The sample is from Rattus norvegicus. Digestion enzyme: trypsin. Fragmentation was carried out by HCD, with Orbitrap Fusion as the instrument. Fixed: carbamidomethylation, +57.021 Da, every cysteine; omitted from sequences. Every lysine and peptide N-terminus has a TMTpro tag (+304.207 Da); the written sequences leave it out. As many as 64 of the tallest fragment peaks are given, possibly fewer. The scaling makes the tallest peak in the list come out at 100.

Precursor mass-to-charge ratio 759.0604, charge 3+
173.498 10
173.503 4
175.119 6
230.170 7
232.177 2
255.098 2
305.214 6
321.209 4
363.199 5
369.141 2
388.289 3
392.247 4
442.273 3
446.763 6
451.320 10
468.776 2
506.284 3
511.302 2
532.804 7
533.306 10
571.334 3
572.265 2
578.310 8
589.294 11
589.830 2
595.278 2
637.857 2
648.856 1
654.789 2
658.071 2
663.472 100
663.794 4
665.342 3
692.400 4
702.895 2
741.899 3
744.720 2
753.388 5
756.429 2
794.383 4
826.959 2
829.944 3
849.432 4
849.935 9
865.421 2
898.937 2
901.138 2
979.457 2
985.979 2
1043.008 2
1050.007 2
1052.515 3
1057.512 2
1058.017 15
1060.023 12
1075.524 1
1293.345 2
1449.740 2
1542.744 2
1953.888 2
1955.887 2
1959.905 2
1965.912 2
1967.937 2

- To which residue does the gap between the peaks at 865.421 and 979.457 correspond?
  A difference of 114.036 is observed; it matches asparagine (N), residue mass 114.043.

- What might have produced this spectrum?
  SADSEANTSSKPESTR
Match probability: 99%

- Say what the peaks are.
  175.119 → y1
305.214 → whole tag
363.199 → y3
392.247 → b1
511.302 → y6++
572.265 → y5-NH3
578.310 → b3
589.294 → y5
648.856 → y9++
665.342 → b4
753.388 → parent-NH3+++
794.383 → b5
849.432 → y13++
865.421 → b6
979.457 → b7

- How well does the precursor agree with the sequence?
  We calculate m/z 759.0601, so the error is +0.4 ppm.